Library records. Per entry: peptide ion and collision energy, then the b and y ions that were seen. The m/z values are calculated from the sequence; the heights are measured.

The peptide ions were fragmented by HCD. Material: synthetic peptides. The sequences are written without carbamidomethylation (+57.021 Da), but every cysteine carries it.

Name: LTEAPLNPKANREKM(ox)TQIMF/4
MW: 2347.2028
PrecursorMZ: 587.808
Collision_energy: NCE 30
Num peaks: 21
166.086 100 y1
215.139 77 b2
297.127 48 y2
344.182 8 b3
415.219 7 b4
570.638 15 b15+++
575.317 7 b11++
604.321 8 b16+++
645.338 66 y16+++
647.007 6 b17+++
669.017 32 y17+++
684.702 9 b18+++
712.031 23 y18+++
745.714 25 y19+++
805.413 36 y13++
855.454 24 b15++
862.435 16 y14++
918.977 10 y15++
967.503 47 y16++
970.007 21 b17++
1003.022 20 y17++

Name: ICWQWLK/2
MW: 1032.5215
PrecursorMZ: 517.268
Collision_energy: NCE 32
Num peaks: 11
147.113 21 y1
260.197 9 y2
274.122 32 b2
446.276 35 y3
460.201 2 b3
460.726 20 y6++
574.335 16 y4
588.260 2 b4
760.414 100 y5
774.339 6 b5
920.445 73 y6

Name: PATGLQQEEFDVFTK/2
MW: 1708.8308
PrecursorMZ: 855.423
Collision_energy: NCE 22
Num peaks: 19
147.113 31 y1
169.097 16 b2
248.160 39 y2
395.229 85 y3
440.250 65 b5
494.297 27 y4
568.309 43 b6
609.324 23 y5
696.367 33 b7
756.393 27 y6
771.378 100 y13++
825.410 40 b8
885.435 33 y7
1014.478 66 y8
1142.536 50 y9
1216.548 38 b11
1270.595 57 y10
1315.616 55 b12
1440.701 28 y12

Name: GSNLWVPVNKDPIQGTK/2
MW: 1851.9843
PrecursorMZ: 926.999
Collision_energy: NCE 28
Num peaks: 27
147.113 2 y1
248.160 1 y2
259.104 11 b3
305.182 6 y3
372.188 20 b4
433.241 5 y4
546.325 1 y5
558.267 22 b5
598.835 16 y11++
643.377 47 y6
648.370 6 y12++
657.336 22 b6
741.409 3 y13++
754.388 1 b7
758.404 7 y7
797.951 2 y14++
803.423 1 b15++
854.973 1 y15++
886.499 3 y8
967.500 1 b9
1000.542 6 y9
1099.611 1 y10
1196.663 100 y11
1210.621 9 b11
1295.732 19 y12
1420.758 2 b13
1481.811 7 y13

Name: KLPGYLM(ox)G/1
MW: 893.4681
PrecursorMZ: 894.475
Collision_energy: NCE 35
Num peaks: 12
223.075 20 y2
242.186 3 b2
336.159 22 y3
339.239 2 b3
396.261 1 b4
499.222 4 y4
556.244 2 y5
559.324 5 b5
653.296 100 y6
672.408 4 b6
766.380 5 y7
819.443 1 b7

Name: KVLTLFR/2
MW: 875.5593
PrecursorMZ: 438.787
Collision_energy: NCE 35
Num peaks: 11
175.119 15 y1
228.171 6 b2
322.187 5 y2
341.255 2 b3
435.271 7 y3
442.302 1 b4
536.319 29 y4
555.386 1 b5
649.403 100 y5
702.455 1 b6
748.472 50 y6

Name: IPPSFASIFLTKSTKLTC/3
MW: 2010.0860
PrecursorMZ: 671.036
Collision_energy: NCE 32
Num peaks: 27
179.048 37 y1
211.144 36 b2
280.096 32 y2
393.180 9 y3
419.229 6 y7++
469.752 8 y8++
521.275 9 y4
526.294 5 y9++
622.323 9 y5
656.371 2 y11++
699.887 3 y12++
700.366 17 b7
709.355 27 y6
735.405 8 y13++
808.939 15 y14++
809.964 12 b15++
837.450 19 y7
852.455 20 y15++
900.982 100 y16++
938.498 27 y8
949.508 15 y17++
960.519 7 b9
1051.582 14 y9
1198.650 21 y10
1311.734 6 y11
1398.766 8 y12
1469.803 3 y13